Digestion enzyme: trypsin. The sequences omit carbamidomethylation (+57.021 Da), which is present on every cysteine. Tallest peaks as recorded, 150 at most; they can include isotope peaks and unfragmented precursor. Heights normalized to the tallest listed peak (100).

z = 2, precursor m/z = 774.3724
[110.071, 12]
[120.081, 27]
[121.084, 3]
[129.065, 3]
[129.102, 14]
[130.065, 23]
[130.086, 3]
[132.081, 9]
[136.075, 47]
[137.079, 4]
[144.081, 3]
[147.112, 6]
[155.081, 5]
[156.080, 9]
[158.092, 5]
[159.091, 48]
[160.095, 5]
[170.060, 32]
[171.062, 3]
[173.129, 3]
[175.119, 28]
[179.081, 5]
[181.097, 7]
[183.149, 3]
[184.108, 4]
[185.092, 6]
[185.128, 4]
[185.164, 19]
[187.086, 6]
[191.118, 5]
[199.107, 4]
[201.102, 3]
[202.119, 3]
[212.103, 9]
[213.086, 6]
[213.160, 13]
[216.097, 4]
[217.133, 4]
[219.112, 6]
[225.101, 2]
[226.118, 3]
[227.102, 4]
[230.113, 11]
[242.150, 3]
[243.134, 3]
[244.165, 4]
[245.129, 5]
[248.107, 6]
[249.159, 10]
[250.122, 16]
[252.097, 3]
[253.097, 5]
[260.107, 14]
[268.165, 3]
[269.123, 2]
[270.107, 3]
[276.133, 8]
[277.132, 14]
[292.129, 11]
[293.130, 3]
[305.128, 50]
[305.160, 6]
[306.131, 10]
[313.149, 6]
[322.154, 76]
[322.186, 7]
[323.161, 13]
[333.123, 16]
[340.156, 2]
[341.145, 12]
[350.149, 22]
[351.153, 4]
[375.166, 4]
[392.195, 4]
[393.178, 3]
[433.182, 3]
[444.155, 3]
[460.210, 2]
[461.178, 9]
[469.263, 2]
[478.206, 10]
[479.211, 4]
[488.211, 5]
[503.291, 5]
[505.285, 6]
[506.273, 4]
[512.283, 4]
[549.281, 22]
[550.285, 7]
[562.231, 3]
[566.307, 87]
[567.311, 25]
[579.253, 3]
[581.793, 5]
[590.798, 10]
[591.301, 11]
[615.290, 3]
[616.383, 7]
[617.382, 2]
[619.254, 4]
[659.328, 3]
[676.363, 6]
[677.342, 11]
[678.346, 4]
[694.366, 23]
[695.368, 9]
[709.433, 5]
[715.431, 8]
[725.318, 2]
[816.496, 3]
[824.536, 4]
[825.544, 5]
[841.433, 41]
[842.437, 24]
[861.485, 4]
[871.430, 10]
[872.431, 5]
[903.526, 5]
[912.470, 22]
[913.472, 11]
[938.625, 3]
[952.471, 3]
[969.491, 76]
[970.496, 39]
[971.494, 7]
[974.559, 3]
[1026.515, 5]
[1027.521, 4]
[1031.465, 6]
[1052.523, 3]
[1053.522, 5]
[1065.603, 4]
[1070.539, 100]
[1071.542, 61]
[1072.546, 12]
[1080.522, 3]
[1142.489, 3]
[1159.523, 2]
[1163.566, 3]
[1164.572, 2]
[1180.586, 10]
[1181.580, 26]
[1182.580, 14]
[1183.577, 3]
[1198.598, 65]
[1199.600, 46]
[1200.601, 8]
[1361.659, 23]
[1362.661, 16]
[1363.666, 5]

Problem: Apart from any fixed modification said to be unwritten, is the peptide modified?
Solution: The answer is no.

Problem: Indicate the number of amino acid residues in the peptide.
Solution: Peptide length = 12 residues.

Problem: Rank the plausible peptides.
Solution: {"WYQTGAFQPFFR": 0.99}

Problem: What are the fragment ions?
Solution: 120.081 [imm F] | 121.084 [imm F 13C] | 129.065 [int(GA)] | 136.075 [imm Y] | 137.079 [imm Y 13C] | 158.092 [y1-NH3] | 159.091 [imm W] | 160.095 [imm W 13C] | 175.119 [y1] | 191.118 [int(AF-CO)] | 202.119 [int(QT-CO)] | 212.103 [int(QT-H2O)] | 217.133 [int(PF-CO)] | 219.112 [int(AF)] | 226.118 [int(QP)] | 230.113 [int(QT)] | 245.129 [int(PF)] | 276.133 [int(FQ)] | 292.129 [int(YQ)] | 293.130 [int(YQ) 13C] | 305.160 [y2-NH3] | 322.154 [a2] | 322.186 [y2] | 323.161 [a2 13C] | 350.149 [b2] | 351.153 [b2 13C] | 375.166 [int(YQT-H2O)] | 392.195 [int(PFF)] | 393.178 [int(YQT)] | 461.178 [b3-NH3] | 478.206 [b3] | 479.211 [b3 13C] | 549.281 [y4-NH3] | 550.285 [y4-NH3 13C] | 562.231 [b4-NH3] | 566.307 [y4] | 567.311 [y4 13C] | 579.253 [b4] | 590.798 [y10-H2O 2+] | 591.301 [y10-H2O 2+ 13C] | 619.254 [b5-NH3] | 677.342 [y5-NH3] | 678.346 [y5-NH3 13C] | 694.366 [y5] | 695.368 [y5 13C] | 841.433 [y6] | 842.437 [y6 13C] | 912.470 [y7] | 913.472 [y7 13C] | 952.471 [y8-NH3] | 969.491 [y8] | 970.496 [y8 13C] | 971.494 [y8 13C2] | 1052.523 [y9-H2O] | 1053.522 [y9-NH3] | 1070.539 [y9] | 1071.542 [y9 13C] | 1072.546 [y9 13C2] | 1180.586 [y10-H2O] | 1181.580 [y10-NH3] | 1182.580 [y10-NH3 13C] | 1183.577 [y10-NH3 13C2] | 1198.598 [y10] | 1199.600 [y10 13C] | 1200.601 [y10 13C2] | 1361.659 [y11] | 1362.661 [y11 13C] | 1363.666 [y11 13C2]

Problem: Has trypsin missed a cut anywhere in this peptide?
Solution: Missed cleavages: none.

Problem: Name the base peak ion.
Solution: That peak, m/z 1070.539, is y9: the last 9 residues (TGAFQPFFR), charge 1+.

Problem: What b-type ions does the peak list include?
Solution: b2, b3 and b4.